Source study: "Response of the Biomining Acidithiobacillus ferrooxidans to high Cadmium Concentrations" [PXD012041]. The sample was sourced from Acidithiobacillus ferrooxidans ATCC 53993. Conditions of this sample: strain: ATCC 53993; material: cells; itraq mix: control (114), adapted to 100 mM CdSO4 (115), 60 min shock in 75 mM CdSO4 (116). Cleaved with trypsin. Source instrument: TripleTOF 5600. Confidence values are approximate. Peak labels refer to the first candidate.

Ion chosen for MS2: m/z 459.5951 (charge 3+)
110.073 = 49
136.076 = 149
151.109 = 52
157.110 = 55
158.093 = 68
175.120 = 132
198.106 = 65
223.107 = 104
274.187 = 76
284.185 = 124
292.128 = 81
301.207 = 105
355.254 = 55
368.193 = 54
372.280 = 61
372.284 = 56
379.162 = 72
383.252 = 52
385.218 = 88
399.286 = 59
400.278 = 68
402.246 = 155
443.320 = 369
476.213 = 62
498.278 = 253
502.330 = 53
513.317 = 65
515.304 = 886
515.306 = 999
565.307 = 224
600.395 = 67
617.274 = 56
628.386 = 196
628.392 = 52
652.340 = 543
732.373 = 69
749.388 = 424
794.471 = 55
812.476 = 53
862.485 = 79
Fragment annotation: [(136.076, "immonium Y"), (151.109, "b1(2+)"), (157.110, "y1-H2O"), (158.093, "y1-NH3"), (175.120, "y1"), (274.187, "y2"), (292.128, "int. YQ"), (301.207, "b1"), (372.284, "a2"), (379.162, "int. SYQ"), (383.252, "b2-NH3"), (385.218, "y3-NH3"), (400.278, "b2"), (402.246, "y3"), (476.213, "int. PSYQ"), (498.278, "b3-NH3"), (515.306, "b3"), (565.307, "y4"), (600.395, "a4"), (628.392, "b4"), (652.340, "y5"), (732.373, "y6-NH3"), (749.388, "y6"), (794.471, "b6-H2O"), (812.476, "b6"), (862.485, "y7")]
First choice: [iTRAQ4plex]-RVDIPSYQVR
Confidence in the match: high
Close rivals: nothing close
PTMs: an iTRAQ 4-plex tag on the N-terminus
Monoisotopic mass: 1375.7694 Da
Error: -4.3 ppm
Backbone bonds with an ion: 9 of 9
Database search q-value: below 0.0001
Protein: Small ribosomal subunit protein uS4 (rpsD, B5EM98)
Taxon: Acidithiobacillus ferrooxidans
Neutral mass: 1375.763 Da
Stretches of unproven order: none